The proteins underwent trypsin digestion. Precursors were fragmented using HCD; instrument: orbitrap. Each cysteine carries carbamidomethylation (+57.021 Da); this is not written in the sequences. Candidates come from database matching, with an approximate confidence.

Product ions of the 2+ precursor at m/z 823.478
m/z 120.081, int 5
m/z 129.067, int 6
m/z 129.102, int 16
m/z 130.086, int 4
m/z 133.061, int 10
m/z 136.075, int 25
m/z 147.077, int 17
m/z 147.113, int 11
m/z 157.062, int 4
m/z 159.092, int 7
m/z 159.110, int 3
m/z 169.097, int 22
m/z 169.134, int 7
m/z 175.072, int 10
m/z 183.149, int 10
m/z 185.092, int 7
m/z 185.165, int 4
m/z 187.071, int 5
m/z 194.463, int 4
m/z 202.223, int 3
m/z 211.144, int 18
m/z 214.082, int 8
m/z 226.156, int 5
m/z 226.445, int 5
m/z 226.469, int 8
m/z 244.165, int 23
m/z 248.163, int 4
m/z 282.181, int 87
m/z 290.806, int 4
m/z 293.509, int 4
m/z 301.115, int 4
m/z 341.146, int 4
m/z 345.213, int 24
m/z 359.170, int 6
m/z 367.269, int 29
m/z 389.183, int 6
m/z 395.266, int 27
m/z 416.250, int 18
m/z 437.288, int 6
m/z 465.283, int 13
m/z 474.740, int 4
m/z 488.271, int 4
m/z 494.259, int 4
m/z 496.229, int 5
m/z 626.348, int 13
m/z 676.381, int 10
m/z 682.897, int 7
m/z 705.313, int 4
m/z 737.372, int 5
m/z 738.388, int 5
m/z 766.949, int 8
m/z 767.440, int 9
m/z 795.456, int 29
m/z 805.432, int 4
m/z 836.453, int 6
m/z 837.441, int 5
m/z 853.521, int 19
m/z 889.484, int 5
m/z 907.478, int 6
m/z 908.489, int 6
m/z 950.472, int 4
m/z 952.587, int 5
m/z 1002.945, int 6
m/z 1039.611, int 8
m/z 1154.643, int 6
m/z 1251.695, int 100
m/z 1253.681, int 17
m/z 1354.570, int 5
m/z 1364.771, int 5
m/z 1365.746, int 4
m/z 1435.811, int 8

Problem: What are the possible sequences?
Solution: LPALPDSVGPALVAPTK 0.99

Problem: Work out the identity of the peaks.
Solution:
y1 147.11
y2 248.16
y3 345.21
y4 416.25
y9 853.52
y10 952.59
y11 1039.61
y12 1154.64
y13 1251.70
y13 2+ 626.35
y14 1364.77
y14 2+ 682.90
y15 1435.81
y16 2+ 766.95
b2 211.14
b3 282.18
b4 395.27
y1-H2O 129.10
y1-NH3 130.09
a2 183.15
a4 367.27
internal PA 169.10
internal PALPD 494.26

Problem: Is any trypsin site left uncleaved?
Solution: Count: 0.

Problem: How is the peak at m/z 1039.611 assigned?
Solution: The m/z 1039.611 peak is y11, meaning the last 11 residues (SVGPALVAPTK), charge 1+.

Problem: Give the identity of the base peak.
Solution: The identity of the m/z 1251.695 peak is y13: the last 13 residues (PDSVGPALVAPTK), charge 1+.